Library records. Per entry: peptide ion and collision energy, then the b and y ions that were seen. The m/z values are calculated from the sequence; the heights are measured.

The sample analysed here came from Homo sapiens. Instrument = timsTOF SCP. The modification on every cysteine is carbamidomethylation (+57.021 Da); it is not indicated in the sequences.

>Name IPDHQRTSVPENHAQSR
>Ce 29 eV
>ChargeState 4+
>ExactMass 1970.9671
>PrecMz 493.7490
| mass/charge | rel. int. | ion |
| :--- | :--- | :--- |
| 299.656 | 86 | y5++ |
| 326.171 | 31 | b3 |
| 356.678 | 41 | y6++ |
| 390.210 | 42 | y3 |
| 424.722 | 67 | b7++ |
| 461.247 | 100 | y4 |
| 469.726 | 48 | y8++ |
| 519.260 | 51 | y9++ |
| 598.306 | 50 | y5 |
| 712.349 | 34 | y6 |
| 881.422 | 48 | y15++ |
| 938.444 | 34 | y8 |

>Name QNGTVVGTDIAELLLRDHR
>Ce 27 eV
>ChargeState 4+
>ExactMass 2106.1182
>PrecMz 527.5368
| mass/charge | rel. int. | ion |
| :--- | :--- | :--- |
| 312.178 | 100 | y2 |
| 401.178 | 16 | b4 |
| 427.205 | 18 | y3 |
| 500.246 | 39 | b5 |
| 526.304 | 61 | y8++ |
| 561.823 | 53 | y9++ |
| 583.306 | 37 | y4 |
| 618.365 | 65 | y10++ |
| 656.336 | 45 | b7 |
| 675.878 | 38 | y11++ |
| 754.913 | 19 | y13++ |

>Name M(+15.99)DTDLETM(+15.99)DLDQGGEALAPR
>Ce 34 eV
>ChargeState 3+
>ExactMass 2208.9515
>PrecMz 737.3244
| mass/charge | rel. int. | ion |
| :--- | :--- | :--- |
| 263.070 | 57 | b2 |
| 272.172 | 47 | y2 |
| 343.209 | 59 | y3 |
| 364.117 | 35 | b3 |
| 449.741 | 100 | y9++ |
| 456.293 | 36 | y4 |
| 479.144 | 97 | b4 |
| 527.330 | 27 | y5 |
| 563.796 | 43 | y11++ |
| 592.228 | 60 | b5 |
| 656.373 | 65 | y6 |
| 713.394 | 15 | y7 |
| 721.271 | 47 | b6 |
| 745.351 | 57 | y14++ |
| 770.416 | 75 | y8 |
| 822.319 | 23 | b7 |
| 898.474 | 54 | y9 |
| 1013.501 | 35 | y10 |

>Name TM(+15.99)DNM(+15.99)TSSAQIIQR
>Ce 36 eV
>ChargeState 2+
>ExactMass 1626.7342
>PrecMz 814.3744
| mass/charge | rel. int. | ion |
| :--- | :--- | :--- |
| 303.178 | 70 | y2 |
| 364.117 | 48 | b3 |
| 416.262 | 100 | y3 |
| 478.160 | 34 | b4 |
| 529.346 | 54 | y4 |
| 625.196 | 86 | b5 |
| 657.404 | 56 | y5 |
| 726.243 | 9 | b6 |
| 728.441 | 34 | y6 |
| 813.275 | 45 | b7 |
| 815.473 | 31 | y7 |
| 900.307 | 60 | b8 |
| 902.505 | 46 | y8 |
| 1003.553 | 42 | y9 |
| 1150.589 | 34 | y10 |

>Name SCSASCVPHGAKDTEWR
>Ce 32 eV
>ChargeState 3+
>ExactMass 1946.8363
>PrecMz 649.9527
| mass/charge | rel. int. | ion |
| :--- | :--- | :--- |
| 335.102 | 67 | b3 |
| 361.198 | 60 | y2 |
| 406.139 | 78 | b4 |
| 481.738 | 64 | y8++ |
| 490.241 | 78 | y3 |
| 550.268 | 35 | y9++ |
| 591.289 | 64 | y4 |
| 598.794 | 89 | y10++ |
| 648.328 | 63 | y11++ |
| 771.860 | 63 | y13++ |
| 807.378 | 43 | y14++ |
| 850.894 | 100 | y15++ |
| 905.448 | 91 | y7 |
| 962.469 | 21 | y8 |
| 1196.581 | 61 | y10 |

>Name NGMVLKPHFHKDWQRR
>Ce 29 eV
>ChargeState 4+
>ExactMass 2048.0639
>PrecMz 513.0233
| mass/charge | rel. int. | ion |
| :--- | :--- | :--- |
| 303.112 | 49 | b3 |
| 323.183 | 58 | y4++ |
| 331.220 | 50 | y2 |
| 380.696 | 59 | y5++ |
| 444.744 | 67 | y6++ |
| 513.273 | 33 | y7++ |
| 515.265 | 50 | b5 |
| 586.807 | 72 | y8++ |
| 645.350 | 61 | b11++ |
| 645.358 | 41 | y4 |
| 655.337 | 100 | y9++ |
| 703.863 | 76 | y10++ |
| 760.385 | 39 | y5 |
| 767.911 | 55 | y11++ |
| 824.453 | 42 | y12++ |
| 877.471 | 36 | b8 |
| 888.480 | 37 | y6 |

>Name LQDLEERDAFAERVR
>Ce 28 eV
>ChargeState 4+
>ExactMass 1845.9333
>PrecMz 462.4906
| mass/charge | rel. int. | ion |
| :--- | :--- | :--- |
| 315.688 | 30 | y5++ |
| 424.741 | 100 | y7++ |
| 430.288 | 7 | y3 |
| 482.254 | 14 | y8++ |
| 559.331 | 25 | y4 |
| 599.304 | 35 | b5 |
| 630.368 | 23 | y5 |
| 745.889 | 30 | y12++ |
| 803.403 | 42 | y13++ |